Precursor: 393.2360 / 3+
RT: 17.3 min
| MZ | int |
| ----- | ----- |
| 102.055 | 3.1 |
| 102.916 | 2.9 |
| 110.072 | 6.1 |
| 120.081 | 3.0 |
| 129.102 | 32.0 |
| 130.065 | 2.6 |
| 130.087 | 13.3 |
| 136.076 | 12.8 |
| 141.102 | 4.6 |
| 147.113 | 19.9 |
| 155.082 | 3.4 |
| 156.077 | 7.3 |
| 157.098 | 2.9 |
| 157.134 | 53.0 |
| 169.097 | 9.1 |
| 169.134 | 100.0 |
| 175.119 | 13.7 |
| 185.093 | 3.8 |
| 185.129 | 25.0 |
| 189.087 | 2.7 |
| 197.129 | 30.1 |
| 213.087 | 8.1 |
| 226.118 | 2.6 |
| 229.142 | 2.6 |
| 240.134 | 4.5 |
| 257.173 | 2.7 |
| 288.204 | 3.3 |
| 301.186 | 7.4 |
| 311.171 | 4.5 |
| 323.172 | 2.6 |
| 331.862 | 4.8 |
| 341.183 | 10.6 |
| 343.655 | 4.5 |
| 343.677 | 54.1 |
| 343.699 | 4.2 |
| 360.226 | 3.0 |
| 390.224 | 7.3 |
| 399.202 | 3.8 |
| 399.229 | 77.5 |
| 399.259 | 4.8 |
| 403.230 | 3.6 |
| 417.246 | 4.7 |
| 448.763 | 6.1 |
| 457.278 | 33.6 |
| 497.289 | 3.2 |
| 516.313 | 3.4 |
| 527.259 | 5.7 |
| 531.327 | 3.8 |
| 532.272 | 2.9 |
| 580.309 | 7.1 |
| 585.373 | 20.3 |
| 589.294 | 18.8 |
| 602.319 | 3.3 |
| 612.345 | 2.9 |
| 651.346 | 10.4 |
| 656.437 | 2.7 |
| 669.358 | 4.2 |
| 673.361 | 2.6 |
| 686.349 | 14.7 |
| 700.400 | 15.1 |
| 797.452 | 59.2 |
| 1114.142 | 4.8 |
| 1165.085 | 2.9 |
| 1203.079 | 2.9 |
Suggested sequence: LAPVPDKPAAAK (0.99)
Formula: C54H92N14O15; Error: -0.4 ppm; Backbone bonds with an ion: 8 of 11; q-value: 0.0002; Protein: Possible transmembrane protein (Rv0426c, P96272); Order not fixed by the main ion series: L1-A2
Interpreted peaks:
147.11: y1
360.23: y4
457.28: y5
229.14: y5^2
585.37: y6
700.40: y7
797.45: y8
399.23: y8^2
448.76: y9^2
497.29: y10^2
331.86: y10^3
185.13: b2
129.10: y1-H2O
130.09: y1-NH3
390.22: y8-H2O^2
157.13: a2
141.10: int. AP-CO
169.10: int. AP
169.13: int. PV-CO
185.09: int. PD-CO
197.13: int. PV
213.09: int. PD
240.13: int. PAA
311.17: int. PAAA
341.18: int. PDK
580.31: int. PDKPAA

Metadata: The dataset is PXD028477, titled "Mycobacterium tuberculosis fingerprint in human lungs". Organisms in this study: Homo sapiens and Mycobacterium tuberculosis H37Rv. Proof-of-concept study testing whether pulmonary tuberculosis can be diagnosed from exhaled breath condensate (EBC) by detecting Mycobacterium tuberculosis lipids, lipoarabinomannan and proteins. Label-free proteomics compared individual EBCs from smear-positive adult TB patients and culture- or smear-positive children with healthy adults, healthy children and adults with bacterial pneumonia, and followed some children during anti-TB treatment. The sample: material: exhaled breath condensate; extract: total protein, trypsin digest. The digest was prepared with trypsin. The peptides were measured on Q Exactive HF-X.